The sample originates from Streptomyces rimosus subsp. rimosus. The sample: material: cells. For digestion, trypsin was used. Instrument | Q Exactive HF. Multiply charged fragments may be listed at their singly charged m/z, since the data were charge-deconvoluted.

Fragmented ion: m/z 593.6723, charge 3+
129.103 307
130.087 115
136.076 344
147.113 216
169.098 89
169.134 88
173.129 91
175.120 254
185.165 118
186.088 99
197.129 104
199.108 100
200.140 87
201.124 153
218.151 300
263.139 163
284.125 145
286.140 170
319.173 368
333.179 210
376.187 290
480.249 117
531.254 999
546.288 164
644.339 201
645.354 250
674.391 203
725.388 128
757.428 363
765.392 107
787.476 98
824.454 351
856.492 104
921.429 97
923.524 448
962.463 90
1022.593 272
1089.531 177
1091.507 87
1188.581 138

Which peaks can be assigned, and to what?
175.120 y1; 319.173 y3; 531.254 y5; 644.339 y6; 725.388 b7; 757.428 y7; 824.454 b8; 856.492 y8; 923.524 b9; 1022.593 b10

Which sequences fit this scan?
KLGPDDVVVVLLPDSGR (prob. 99%)

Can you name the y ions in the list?
y1, y3, y5, y6, y7 and y8.